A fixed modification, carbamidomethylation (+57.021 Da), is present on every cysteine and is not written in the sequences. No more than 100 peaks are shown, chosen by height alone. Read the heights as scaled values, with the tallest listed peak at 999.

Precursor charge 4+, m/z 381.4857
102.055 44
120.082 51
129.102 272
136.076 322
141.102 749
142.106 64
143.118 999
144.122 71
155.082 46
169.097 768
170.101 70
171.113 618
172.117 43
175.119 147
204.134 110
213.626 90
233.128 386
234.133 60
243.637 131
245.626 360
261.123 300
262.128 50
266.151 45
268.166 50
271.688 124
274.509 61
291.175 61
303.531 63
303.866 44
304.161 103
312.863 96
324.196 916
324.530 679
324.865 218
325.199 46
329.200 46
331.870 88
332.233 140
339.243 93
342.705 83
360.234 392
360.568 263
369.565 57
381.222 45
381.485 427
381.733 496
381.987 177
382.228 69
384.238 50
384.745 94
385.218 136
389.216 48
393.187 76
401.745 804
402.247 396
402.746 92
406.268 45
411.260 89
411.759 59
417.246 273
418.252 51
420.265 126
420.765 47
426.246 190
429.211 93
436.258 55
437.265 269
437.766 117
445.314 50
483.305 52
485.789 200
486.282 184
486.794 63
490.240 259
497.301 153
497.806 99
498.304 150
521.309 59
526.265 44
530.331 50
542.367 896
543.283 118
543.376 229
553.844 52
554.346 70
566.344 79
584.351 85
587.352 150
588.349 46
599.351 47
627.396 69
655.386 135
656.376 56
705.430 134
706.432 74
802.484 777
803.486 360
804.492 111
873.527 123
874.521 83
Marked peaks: y_1 at 175.119, y_2 at 304.161, y_3 at 417.246, y_4 at 530.331, y_5 at 587.352, y_6^2 at 342.705, b_6^2 at 384.745, b_7^2 at 420.265, b_8^3 at 312.863, b_9^2 at 497.301, b_9^3 at 331.870, b_10^2 at 553.844, b_10^3 at 369.565, b_7-H2O^2 at 411.260, parent^4 at 381.485, E immonium at 102.055, parent^4 iso1 at 381.733, parent^4 iso2 at 381.987, b_7-H2O^2 iso1 at 411.759, y_3 iso1 at 418.252, b_7^2 iso1 at 420.765, b_9^2 iso1 at 497.806, b_10^2 iso1 at 554.346, y_5 iso1 at 588.349
Proposed peptide: RRVEVKAPGIIER
Estimated confidence: leaning, 75%
Also possible: RRVEVKAPGILER - doubtful, 15%
Mass alone cannot separate the I and L versions.
Further peaks fit a co-eluting peptide: GGLRVTAPAM(+15.99)R/3 at m/z 382.21, with b_4 at 384.238, b_5 at 483.305, b_6 at 584.351, b_7 at 655.386

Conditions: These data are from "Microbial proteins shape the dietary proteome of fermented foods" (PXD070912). Recorded for this sample: material: tempeh; extract: SDS lysate, S-Trap tryptic peptides. Proteolysis: trypsin. Instrument: Orbitrap Exploris 480 (fragmentation by HCD).